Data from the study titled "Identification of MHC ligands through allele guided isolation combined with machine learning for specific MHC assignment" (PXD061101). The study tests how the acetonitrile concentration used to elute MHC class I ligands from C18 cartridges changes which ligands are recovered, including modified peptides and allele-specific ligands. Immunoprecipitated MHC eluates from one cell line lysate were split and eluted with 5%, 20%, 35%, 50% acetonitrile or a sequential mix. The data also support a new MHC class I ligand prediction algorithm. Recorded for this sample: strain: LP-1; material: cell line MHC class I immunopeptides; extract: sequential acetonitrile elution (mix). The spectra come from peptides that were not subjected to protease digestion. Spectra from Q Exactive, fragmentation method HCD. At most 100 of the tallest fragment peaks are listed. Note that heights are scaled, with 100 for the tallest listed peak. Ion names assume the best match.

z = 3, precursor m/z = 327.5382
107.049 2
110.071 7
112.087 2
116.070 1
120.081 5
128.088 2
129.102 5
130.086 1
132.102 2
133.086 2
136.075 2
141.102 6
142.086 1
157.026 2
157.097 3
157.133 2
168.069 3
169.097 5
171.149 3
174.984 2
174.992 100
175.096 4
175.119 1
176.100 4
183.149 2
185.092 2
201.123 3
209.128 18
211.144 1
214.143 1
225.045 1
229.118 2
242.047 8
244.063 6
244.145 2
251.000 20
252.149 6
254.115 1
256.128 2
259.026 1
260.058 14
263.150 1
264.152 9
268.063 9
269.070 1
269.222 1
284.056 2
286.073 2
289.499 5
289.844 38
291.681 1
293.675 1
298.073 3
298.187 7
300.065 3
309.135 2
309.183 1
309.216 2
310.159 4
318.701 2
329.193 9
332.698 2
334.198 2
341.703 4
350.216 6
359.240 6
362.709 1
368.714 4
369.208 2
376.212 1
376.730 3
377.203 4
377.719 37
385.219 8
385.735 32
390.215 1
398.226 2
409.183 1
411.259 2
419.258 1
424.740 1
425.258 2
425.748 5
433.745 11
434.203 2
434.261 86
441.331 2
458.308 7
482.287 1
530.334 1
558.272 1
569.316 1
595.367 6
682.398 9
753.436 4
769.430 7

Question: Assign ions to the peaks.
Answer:
132.102 → y1
359.240 → y3
350.216 → y6++
385.735 → y7++
434.261 → y8++
289.844 → y8+++
211.144 → b2
425.258 → b8++
595.367 → y5-NH3
298.187 → y5-NH3++
682.398 → y6-NH3
341.703 → y6-NH3++
753.436 → y7-NH3
376.730 → y7-H2O++
425.748 → y8-NH3++
183.149 → a2
256.128 → internal-PAS
112.087 → immonium R-NH3

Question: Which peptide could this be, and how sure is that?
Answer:
1. LPASPRARL (high, 99%)